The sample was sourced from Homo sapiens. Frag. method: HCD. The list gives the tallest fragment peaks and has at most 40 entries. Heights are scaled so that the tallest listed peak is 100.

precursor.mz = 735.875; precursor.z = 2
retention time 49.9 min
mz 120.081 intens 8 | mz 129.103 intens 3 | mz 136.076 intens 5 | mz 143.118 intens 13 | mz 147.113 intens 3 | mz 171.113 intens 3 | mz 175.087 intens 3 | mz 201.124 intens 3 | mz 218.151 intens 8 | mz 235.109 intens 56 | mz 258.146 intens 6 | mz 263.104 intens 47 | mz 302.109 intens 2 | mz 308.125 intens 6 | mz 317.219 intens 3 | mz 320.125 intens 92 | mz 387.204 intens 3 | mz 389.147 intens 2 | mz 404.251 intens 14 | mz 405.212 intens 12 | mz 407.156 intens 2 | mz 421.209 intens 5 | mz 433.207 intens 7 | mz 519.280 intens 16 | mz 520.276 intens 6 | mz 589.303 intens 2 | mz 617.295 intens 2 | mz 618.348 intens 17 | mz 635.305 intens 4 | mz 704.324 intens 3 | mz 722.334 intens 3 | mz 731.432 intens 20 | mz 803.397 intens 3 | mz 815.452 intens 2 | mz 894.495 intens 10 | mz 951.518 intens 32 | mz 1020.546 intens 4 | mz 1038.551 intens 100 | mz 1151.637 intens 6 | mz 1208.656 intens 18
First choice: DFGISGYLVDSVAK (almost certain)
Matched intensity: 93%
Bonds covered: 12 of 13
Residues whose order the peaks leave open: D1-F2
Labelled peaks: 120.08 (immonium F); 129.10 (y1-H2O); 136.08 (immonium Y); 143.12 (int GI-CO); 147.11 (y1); 171.11 (int GI); 201.12 (y2-NH3); 218.15 (y2); 235.11 (a2); 258.15 (int GIS); 263.10 (b2); 308.13 (int SGY); 317.22 (y3); 320.13 (b3); 404.25 (y4); 405.21 (a4); 421.21 (int ISGY); 433.21 (b4); 519.28 (y5); 618.35 (y6); 731.43 (y7); 894.50 (y8); 951.52 (y9); 1020.55 (y10-H2O); 1038.55 (y10); 1151.64 (y11); 1208.66 (y12)